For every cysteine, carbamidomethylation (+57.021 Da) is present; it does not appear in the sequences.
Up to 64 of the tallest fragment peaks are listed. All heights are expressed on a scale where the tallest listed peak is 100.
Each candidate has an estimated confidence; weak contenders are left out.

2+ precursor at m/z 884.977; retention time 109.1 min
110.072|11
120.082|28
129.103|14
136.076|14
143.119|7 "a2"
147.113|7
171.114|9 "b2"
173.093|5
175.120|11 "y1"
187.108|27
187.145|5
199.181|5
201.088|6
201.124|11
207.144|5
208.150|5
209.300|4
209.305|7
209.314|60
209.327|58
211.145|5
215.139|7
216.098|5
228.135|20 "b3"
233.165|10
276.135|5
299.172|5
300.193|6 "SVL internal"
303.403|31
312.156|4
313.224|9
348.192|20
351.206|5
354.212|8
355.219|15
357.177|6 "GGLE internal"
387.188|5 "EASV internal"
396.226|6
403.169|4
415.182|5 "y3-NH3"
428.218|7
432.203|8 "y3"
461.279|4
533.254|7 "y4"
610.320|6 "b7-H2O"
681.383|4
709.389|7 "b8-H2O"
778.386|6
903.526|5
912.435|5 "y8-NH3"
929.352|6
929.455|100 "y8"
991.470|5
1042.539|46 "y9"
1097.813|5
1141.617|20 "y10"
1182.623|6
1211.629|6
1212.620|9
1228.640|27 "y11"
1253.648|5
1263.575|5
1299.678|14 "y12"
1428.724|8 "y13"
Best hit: LGGLEASVLPAEVTPCR [90%]
Modified residues: only the fixed ones; Chemical formula: C76H129N21O25S; Calculated monoisotopic mass: 1767.9189 Da; Cleavages seen: 11 of 16; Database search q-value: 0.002; Species: Drosophila melanogaster; Observed mass: 1767.939 Da; Cleavage: one end was not made by the enzyme

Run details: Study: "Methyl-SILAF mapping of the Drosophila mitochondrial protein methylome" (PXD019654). Derived from Drosophila melanogaster. Proteolysis: trypsin. Fragment ions were generated by HCD.